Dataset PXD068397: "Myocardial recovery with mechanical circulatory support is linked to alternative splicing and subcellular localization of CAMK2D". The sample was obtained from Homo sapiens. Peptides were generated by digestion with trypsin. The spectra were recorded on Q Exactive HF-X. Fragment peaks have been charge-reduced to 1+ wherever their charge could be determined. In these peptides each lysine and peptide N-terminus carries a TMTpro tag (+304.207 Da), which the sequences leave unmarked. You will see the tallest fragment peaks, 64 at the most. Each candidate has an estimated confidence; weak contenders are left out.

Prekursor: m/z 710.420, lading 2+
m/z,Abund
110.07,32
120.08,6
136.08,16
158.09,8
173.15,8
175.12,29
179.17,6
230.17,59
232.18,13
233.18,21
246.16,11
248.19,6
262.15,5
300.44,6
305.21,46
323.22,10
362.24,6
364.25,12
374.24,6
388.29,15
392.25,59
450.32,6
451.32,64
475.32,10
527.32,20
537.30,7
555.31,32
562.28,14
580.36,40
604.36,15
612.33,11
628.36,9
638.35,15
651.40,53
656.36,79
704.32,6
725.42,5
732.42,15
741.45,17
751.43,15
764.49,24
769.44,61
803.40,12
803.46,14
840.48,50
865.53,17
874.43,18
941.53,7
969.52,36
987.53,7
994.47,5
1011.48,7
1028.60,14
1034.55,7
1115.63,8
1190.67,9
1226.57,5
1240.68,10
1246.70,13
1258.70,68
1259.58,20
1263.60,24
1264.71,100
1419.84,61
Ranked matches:
1. SYTLAEK | 0.99
Mods: only the fixed ones
Calculated monoisotopic mass: 1418.8266 Da
Intensity explained: 54%
Bond coverage: 6 of 6
Protein: Cardiomyopathy-associated protein 5 (CMYA5, Q8N3K9)
Species: Homo sapiens
Precursor neutral mass: 1418.825 Da
Fragment annotation: 656.36 [b3]; 451.32 [y1]; 769.44 [b4]; 1419.84 [parent]; 392.25 [b1]; 651.40 [y3]; 840.48 [b5]; 305.21 [tag ion]; 580.36 [y2]; 969.52 [b6]; 555.31 [b2]; 764.49 [y4]; 527.32 [a2]; 741.45 [a4]; 865.53 [y5]; 136.08 [immonium Y]; 751.43 [b4-H2O]; 638.35 [b3-H2O]; 1028.60 [y6]; 364.25 [a1]; 628.36 [a3]; 537.30 [b2-H2O]; 941.53 [a6]; 374.24 [y4-NH3^2]